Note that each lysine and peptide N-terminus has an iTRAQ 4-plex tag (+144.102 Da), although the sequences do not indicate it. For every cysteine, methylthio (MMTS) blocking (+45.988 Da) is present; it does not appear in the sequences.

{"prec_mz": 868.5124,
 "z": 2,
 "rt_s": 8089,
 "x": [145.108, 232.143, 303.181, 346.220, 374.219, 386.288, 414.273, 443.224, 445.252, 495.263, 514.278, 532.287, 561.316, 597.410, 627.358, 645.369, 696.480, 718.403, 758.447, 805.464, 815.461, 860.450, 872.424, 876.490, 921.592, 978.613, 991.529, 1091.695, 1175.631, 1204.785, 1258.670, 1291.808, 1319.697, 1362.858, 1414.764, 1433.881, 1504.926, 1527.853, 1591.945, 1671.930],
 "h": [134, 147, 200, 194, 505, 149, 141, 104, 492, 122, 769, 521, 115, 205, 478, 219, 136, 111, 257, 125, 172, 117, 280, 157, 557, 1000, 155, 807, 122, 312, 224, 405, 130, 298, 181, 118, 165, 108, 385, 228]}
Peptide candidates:
#1 SAAASILGPGAVPIVLR (confidence 90%)
Elemental formula: C76[13C]3H138N21[15N]O21
Calculated mass: 1735.0478 Da
Explained intensity: 73%
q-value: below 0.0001
Protein match: (2Fe-2S)-binding protein (DN052_03610, A0A2W1K6R8)
Position in protein: 11-27
Labelled peaks: 597.410 y5; 696.480 y6; 921.592 y9; 978.613 y10; 1091.695 y11; 1204.785 y12; 1291.808 y13; 1362.858 y14; 1433.881 y15; 1504.926 y16; 232.143 b1; 303.181 b2; 374.219 b3; 445.252 b4; 532.287 b5; 645.369 b6; 758.447 b7; 815.461 b8; 514.278 b5-H2O; 627.358 b6-H2O; 346.220 a3; 145.108 tag ion

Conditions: Sample source (organism): Acidithiobacillus ferrooxidans ATCC 53993. The sample: strain: ATCC 53993; material: cells; itraq mix: control (114), adapted to 100 mM CdSO4 (115), 60 min shock in 75 mM CdSO4 (116). Digested with trypsin. Instrument used: TripleTOF 5600.